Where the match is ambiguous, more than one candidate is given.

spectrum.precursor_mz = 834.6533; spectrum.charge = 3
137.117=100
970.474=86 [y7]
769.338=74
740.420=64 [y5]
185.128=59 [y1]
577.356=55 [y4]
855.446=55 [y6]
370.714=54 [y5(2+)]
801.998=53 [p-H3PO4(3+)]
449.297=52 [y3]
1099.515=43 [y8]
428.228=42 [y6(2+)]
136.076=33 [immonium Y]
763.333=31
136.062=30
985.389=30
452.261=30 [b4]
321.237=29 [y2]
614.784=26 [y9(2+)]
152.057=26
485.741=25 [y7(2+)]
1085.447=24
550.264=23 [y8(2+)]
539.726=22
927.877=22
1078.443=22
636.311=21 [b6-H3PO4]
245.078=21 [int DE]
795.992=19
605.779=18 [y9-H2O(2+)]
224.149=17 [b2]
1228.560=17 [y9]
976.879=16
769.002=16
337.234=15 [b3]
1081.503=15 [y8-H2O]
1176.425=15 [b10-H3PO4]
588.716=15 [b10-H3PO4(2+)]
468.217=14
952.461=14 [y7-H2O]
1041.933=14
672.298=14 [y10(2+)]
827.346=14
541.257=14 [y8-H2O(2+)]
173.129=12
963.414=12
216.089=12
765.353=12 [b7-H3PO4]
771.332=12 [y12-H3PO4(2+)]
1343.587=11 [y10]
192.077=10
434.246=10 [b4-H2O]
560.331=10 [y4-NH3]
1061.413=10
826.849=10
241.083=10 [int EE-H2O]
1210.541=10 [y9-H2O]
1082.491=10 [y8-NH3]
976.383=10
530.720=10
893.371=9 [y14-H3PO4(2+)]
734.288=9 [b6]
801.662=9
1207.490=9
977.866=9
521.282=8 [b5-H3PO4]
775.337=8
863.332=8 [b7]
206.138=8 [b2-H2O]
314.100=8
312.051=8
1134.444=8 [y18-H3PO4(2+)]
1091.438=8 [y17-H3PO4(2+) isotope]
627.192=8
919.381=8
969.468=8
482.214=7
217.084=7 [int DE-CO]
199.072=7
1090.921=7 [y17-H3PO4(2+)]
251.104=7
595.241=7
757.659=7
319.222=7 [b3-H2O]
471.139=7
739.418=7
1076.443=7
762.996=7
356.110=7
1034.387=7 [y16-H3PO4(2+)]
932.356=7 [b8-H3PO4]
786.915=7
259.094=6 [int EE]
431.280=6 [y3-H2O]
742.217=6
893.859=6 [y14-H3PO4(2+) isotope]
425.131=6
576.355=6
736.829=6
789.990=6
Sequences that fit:
1) K(+8)SLDS(ph)DES(ph)EDEEDDYQQK(+8)R(+10): 99%
Mods: a heavy SILAC label on K1, phosphorylation on S5, phosphorylation on S8, a heavy SILAC label on K18 and a heavy SILAC label on R19
Molecular formula: C74[13C]18H144N18[15N]8O50P2
Mass error: +0.6 ppm
Cleavages seen: 15 of 18
From protein: 28 kDa heat- and acid-stable phosphoprotein (PDAP1, Q13442)
Precursor neutral mass: 2500.938 Da
Stretches of unproven order: K1-S2, S5-D6, S8-E9

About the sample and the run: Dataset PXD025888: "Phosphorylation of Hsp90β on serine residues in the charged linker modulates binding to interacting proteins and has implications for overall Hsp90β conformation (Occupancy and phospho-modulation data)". Sampled organism(s): Homo sapiens. The measurements were made on Orbitrap Fusion.